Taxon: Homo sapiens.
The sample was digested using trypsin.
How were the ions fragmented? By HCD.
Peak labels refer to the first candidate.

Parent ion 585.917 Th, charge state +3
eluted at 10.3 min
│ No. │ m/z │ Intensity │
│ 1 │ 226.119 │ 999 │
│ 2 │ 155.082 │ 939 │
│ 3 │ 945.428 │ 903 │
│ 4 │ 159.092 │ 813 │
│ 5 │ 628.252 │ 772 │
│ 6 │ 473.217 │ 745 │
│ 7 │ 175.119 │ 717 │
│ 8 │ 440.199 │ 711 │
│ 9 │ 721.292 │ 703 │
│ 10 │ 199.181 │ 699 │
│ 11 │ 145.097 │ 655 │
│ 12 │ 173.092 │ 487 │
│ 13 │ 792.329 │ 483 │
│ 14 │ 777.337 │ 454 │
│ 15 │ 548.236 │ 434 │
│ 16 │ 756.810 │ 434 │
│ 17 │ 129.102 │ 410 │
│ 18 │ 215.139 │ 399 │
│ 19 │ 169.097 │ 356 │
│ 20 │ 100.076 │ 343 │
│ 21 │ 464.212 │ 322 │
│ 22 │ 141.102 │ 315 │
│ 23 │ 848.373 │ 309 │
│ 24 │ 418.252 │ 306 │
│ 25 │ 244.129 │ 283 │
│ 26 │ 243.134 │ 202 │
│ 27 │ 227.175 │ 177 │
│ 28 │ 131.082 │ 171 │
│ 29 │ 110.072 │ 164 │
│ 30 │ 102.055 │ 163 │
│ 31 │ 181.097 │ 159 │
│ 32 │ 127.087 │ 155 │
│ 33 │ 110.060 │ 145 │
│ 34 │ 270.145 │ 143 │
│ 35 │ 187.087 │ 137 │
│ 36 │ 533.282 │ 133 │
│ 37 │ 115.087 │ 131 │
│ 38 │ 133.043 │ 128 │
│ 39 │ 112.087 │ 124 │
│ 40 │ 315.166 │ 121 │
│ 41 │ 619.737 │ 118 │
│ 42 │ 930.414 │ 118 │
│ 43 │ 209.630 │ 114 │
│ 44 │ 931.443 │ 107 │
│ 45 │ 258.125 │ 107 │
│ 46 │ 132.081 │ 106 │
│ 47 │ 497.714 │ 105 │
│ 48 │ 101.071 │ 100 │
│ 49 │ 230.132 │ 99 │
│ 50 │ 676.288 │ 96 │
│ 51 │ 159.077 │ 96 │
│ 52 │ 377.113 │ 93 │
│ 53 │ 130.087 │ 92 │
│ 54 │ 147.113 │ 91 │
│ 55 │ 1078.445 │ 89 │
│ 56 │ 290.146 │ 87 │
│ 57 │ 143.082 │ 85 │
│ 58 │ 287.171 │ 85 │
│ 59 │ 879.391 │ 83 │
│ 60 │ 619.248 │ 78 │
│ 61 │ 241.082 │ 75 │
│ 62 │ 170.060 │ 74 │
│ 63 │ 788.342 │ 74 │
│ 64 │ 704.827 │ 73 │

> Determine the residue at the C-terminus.
Residue: arginine (R).

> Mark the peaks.
112.087: imm(R-NH3), 115.087: internal AA-CO, 133.043: imm(C(cam)), 143.082: internal AA, 145.097: a2, 155.082: b2-H2O, 159.092: imm(W), 173.092: b2, 175.119: y1, 209.630: y3++, 226.119: b3-H2O, 244.129: b3, 258.125: internal AW, 287.171: a4, 315.166: b4, 377.113: internal C[Carbamidomethyl]TD, 418.252: y3, 440.199: y8++, 497.714: y9++, 533.282: y4, 548.236: y10++, 619.248: y11-H2O++, 619.737: y11-NH3++, 628.252: y11++, 721.292: y12++, 756.810: y13++, 792.329: y14++, 879.391: y8, 1078.445: y10-NH3

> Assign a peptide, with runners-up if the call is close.
ATAAWC[Carbamidomethyl]TDSGSDDSRR
Assignment confidence: 0.99
Also possible: none in contention

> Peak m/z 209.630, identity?
The peak at m/z 209.630 is the ion y3++, which here means the last 3 residues (SRR), charge 2+.

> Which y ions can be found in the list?
y1, y3, y4, y8, y9, y10, y11, y12, y13 and y14.

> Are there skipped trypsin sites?
1, located after R15.

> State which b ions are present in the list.
b2, b3 and b4.